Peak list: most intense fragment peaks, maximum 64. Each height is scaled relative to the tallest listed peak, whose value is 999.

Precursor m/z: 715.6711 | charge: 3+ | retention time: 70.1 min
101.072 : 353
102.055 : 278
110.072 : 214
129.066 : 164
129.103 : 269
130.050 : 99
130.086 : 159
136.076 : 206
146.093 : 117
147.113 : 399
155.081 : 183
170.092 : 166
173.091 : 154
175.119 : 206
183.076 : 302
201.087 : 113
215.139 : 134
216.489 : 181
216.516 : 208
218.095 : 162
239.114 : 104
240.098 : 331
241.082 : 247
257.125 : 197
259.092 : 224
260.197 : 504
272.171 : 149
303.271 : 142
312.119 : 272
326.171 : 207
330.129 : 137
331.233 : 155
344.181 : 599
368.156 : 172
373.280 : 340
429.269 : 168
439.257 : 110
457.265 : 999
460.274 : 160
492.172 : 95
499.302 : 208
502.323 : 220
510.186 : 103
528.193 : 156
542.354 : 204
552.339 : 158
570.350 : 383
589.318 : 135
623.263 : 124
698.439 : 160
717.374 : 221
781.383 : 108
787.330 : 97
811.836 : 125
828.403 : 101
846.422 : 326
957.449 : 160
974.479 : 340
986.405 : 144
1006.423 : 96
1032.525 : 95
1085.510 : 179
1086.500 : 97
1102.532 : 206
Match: EAEESLQQQQQEQEEALK [secure]
Modifications: none
Theoretical neutral mass: 2143.9869 Da
Intensity explained: 38%
Bonds covered: 11 of 17
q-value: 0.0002
Protein's organism: Homo sapiens
Precursor neutral mass: 2143.991 Da
Order not shown by the fragments: E1-A2, E4-Q9
Peak identities: 101.072 -> imm(Q), 102.055 -> a1, 129.103 -> y1-H2O, 130.086 -> y1-NH3, 147.113 -> y1, 173.091 -> a2, 183.076 -> b2-H2O, 201.087 -> b2, 260.197 -> y2, 312.119 -> b3-H2O, 330.129 -> b3, 331.233 -> y3, 460.274 -> y4, 528.193 -> b5-H2O, 589.318 -> y5, 717.374 -> y6, 828.403 -> y7-H2O, 846.422 -> y7, 957.449 -> y8-NH3, 974.479 -> y8, 1085.510 -> y9-NH3, 1102.532 -> y9

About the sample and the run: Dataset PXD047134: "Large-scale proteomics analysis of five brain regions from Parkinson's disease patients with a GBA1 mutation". The sample originates from Homo sapiens. Conditions of this sample: material: brain tissue; clinical group: control. The proteins had been digested by trypsin. The measurements used Q Exactive HF as the mass spectrometer and HCD for fragmentation.